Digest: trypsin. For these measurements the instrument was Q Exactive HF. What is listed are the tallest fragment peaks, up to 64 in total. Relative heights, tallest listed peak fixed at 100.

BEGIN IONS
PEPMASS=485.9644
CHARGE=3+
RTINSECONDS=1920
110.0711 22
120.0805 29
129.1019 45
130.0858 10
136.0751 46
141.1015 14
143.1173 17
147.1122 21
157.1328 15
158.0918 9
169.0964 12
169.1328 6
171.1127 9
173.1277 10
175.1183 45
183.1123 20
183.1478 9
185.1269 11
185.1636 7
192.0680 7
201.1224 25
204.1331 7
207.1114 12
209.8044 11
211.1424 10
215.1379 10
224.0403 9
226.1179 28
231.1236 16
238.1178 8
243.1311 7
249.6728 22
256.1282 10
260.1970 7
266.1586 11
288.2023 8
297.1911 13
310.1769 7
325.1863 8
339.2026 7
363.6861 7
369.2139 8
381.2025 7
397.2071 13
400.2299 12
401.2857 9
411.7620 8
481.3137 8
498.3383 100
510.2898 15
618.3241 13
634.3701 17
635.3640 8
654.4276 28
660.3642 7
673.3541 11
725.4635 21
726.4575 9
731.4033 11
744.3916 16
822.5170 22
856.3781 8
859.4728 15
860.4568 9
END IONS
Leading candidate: KHPGTLPAGVPLLR
Confidence: almost certain
Formula: C67H114N20O16
Calculated monoisotopic mass: 1454.8722 Da
Intensity explained: 42%
Order taken from the database: K1-H2, P3-L6
Ion assignments: 110.0711 -> imm H, 158.0918 -> y1-NH3, 175.1183 -> y1, 226.1179 -> int. PAG, 238.1178 -> int. PGT-H2O, 249.6728 -> y4++, 256.1282 -> int. PGT, 266.1586 -> b2, 288.2023 -> y2, 325.1863 -> int. PAGV, 339.2026 -> int. LPAG, 369.2139 -> int. PGTL, 401.2857 -> y3, 411.7620 -> y8++, 481.3137 -> y4-NH3, 498.3383 -> y4, 634.3701 -> b6, 654.4276 -> y6, 725.4635 -> y7, 822.5170 -> y8, 859.4728 -> b9